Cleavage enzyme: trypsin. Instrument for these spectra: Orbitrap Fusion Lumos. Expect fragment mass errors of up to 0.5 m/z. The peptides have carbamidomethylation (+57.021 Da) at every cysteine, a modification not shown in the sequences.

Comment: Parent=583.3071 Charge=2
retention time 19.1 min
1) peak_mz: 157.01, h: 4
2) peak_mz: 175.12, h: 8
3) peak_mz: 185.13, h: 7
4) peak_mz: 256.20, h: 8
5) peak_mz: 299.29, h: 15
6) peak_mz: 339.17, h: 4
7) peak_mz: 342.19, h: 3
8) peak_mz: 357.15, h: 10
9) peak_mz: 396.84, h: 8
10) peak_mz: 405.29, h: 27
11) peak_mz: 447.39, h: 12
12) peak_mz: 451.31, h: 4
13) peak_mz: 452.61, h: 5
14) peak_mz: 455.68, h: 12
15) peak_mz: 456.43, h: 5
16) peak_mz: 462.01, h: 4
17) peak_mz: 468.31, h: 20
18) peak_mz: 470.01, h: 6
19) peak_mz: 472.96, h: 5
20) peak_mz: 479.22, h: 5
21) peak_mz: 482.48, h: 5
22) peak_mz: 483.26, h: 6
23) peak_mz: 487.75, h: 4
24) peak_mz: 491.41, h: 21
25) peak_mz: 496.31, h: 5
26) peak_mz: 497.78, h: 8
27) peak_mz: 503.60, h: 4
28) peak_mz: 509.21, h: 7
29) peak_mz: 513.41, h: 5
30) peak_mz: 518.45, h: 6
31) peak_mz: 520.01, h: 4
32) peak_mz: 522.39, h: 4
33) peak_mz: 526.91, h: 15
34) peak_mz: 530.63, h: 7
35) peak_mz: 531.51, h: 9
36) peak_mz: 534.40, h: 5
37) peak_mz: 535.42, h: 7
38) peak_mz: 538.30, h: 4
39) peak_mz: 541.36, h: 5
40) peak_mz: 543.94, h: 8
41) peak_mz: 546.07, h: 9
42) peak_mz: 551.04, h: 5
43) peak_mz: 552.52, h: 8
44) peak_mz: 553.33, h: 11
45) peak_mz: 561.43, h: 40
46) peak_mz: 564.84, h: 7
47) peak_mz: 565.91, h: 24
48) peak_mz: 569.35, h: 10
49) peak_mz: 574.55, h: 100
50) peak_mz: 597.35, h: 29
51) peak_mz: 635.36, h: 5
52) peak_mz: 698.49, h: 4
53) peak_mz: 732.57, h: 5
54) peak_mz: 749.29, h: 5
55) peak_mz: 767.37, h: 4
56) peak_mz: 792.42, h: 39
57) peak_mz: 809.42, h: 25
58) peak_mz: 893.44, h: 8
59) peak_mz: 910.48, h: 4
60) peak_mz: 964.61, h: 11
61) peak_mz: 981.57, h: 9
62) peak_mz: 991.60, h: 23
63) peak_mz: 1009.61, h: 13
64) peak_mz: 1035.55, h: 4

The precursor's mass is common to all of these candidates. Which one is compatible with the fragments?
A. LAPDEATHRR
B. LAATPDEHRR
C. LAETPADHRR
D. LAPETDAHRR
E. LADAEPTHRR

The peptide is LAATPDEHRR (B).

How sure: near certain, 99%
Peaks accounted for: 175.12 -> y1, 185.13 -> b2, 256.20 -> b3, 339.17 -> b4-18, 357.15 -> b4, 405.29 -> y6^2+, 451.31 -> y3-17, 455.68 -> y7^2+, 468.31 -> y3, 491.41 -> y8^2+, 526.91 -> y9^2+, 541.36 -> a6, 569.35 -> b6, 574.55 -> prec-18^2+, 597.35 -> y4, 698.49 -> b7, 792.42 -> y6-17, 809.42 -> y6, 893.44 -> y7-17, 910.48 -> y7, 981.57 -> y8, 991.60 -> b9, 1035.55 -> y9-17